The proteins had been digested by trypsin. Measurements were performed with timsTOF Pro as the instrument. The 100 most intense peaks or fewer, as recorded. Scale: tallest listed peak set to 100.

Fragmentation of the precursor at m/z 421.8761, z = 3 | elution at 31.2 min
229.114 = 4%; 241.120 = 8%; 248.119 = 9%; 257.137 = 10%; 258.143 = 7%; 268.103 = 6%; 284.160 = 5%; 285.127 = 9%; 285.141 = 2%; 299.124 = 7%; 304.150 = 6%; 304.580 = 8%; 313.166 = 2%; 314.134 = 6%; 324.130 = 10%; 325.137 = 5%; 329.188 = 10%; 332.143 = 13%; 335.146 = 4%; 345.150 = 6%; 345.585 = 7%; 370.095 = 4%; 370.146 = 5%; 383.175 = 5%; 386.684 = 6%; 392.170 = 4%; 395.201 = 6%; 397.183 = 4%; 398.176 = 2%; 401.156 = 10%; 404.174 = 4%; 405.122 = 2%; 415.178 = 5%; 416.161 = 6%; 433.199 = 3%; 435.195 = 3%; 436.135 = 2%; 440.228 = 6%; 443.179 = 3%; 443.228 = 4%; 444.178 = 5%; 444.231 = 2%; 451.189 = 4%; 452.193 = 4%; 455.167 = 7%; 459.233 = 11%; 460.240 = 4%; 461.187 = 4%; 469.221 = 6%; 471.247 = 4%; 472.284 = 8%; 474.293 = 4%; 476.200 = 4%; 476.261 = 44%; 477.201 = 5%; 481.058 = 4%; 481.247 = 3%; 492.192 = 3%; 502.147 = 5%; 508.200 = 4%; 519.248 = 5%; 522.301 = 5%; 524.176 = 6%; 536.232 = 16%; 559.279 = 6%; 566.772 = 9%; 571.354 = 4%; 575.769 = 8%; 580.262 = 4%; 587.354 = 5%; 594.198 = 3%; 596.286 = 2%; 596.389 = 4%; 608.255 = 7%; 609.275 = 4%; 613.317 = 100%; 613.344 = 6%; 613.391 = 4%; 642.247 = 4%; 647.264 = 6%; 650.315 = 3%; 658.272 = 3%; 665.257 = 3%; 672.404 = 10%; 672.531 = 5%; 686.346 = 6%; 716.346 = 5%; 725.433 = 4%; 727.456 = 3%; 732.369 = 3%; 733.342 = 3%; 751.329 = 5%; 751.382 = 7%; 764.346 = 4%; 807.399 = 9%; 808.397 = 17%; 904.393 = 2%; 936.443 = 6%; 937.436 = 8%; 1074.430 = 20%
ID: IDVEGHHFGPR
Conf.: near certain, 99%
Modified residues: none; Precursor mass error: -7.2 ppm; Intensity explained: 34%; Bond coverage: 7 of 10; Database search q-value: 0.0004; Stretches of unproven order: G5-H6, G9-R11
Assignments: 229.114 b2 | 324.130 int EGH | 329.188 y3 | 332.143 int GHH | 459.233 y4-NH3 | 460.240 y4-NH3 M+1 | 461.187 int EGHH | 476.261 y4 | 566.772 y10-H2O++ | 575.769 y10++ | 596.286 y5-NH3 | 613.317 y5 | 733.342 y6-NH3 | 807.399 y7 | 936.443 y8